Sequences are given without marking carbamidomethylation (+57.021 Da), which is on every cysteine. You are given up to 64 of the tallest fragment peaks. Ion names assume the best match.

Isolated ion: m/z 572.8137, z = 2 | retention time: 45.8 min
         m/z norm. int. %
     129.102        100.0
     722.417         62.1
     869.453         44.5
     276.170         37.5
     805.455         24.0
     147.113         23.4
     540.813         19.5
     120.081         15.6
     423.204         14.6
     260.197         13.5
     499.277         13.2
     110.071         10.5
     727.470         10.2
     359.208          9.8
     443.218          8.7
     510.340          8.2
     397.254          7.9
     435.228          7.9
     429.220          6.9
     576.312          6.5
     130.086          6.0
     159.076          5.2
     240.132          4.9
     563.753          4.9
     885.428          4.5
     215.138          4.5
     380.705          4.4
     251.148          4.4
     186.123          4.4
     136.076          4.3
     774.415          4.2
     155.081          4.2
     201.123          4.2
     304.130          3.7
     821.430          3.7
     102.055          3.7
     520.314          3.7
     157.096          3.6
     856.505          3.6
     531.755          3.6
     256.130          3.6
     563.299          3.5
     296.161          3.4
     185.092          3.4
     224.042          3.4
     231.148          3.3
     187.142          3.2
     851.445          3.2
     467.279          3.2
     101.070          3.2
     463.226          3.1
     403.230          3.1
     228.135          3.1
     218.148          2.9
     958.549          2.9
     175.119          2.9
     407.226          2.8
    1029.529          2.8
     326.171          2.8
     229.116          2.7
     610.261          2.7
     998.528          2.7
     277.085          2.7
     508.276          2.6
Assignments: 147.113 (y(1) +K) | 260.197 (y(2) +L) | 397.254 (y(3) +H) | 510.340 (y(4) +L) | 722.417 (y(6) +PD) | 869.453 (y(7) +M[+15.9949]) | 435.228 (y(7) 2+) | 499.277 (y(8) 2+ +K) | 276.170 (b(2) +FK) | 423.204 (b(3) +M[+15.9949]) | 885.428 (b(7)) | 443.218 (b(7) 2+) | 129.102 (y(1)-H2O) | 130.086 (y(1)-NH3) | 805.455 (y(7)-CH4SO) | 851.445 (y(7)-H2O) | 403.230 (y(7)-CH4SO 2+) | 467.279 (y(8)-CH4SO 2+) | 359.208 (b(3)-CH4SO) | 821.430 (b(7)-CH4SO) | 540.813 (prec-CH4SO 2+) | 201.123 (int. DL-CO) | 229.116 (int. DL) | 251.148 (int. LH) | 326.171 (int. PDL) | 463.226 (int. PDLH) | 576.312 (int. PDLHL) | 110.071 (Imm-H) | 120.081 (Imm-F)
Proposed sequence: FKM[+15.9949]PDLHLK
Est. probability: 99%
Lower-ranked matches: none
PTMs: oxidation on M3
Error: +1.6 ppm
Species: Homo sapiens
Residues whose order the peaks leave open: P4-D5

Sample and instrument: The sample originates from Homo sapiens. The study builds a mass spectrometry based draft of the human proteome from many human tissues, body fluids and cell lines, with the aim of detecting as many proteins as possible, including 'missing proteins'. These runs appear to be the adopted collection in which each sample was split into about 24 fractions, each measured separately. Protein digestion was performed with trypsin. How were the ions fragmented? By HCD.